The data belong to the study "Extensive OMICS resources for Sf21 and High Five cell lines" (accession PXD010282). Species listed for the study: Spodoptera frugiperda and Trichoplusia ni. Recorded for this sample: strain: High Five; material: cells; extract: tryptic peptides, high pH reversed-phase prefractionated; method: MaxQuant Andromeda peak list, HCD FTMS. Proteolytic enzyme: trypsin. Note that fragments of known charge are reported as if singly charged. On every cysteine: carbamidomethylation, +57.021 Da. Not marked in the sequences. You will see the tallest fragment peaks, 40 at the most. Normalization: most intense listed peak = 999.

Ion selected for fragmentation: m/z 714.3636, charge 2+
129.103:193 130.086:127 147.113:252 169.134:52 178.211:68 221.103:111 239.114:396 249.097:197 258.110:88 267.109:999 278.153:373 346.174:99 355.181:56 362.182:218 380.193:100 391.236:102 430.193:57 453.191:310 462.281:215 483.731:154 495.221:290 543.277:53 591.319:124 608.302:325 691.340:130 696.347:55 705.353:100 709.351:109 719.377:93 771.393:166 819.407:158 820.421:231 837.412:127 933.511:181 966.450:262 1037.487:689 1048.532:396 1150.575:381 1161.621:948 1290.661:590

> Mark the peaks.
y1-H2O (129.103), y1-NH3 (130.086), y1 (147.113), a2 (239.114), b2-H2O (249.097), internal QE (258.110), b2 (267.109), y2 (278.153), b6-H2O 2+ (346.174), b6 2+ (355.181), b3-H2O (362.182), b3 (380.193), y3 (391.236), internal TQEA (430.193), y4 (462.281), b8 2+ (483.731), b4 (495.221), y5 (591.319), b5 (608.302), b6-H2O (691.340), p-H2O 2+ (705.353), b6 (709.351), y6 (719.377), b7-H2O (819.407), y7 (820.421), b7 (837.412), y8 (933.511), b8 (966.450), b9 (1037.487), y9 (1048.532), b10 (1150.575), y10 (1161.621), y11 (1290.661)

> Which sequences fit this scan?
{"HELDITQEALMK": "almost certain"}

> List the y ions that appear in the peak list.
y1, y2, y3, y4, y5, y6, y7, y8, y9, y10 and y11.

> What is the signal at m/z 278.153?
The signal at m/z 278.153 is annotated y2: the last 2 residues (MK), charge 1+.

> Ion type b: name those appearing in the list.
b2, b3, b4, b5, b6, b7, b8, b9 and b10.

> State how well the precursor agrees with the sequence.
The mass error is 0.0 ppm, as the calculated m/z is 714.3636.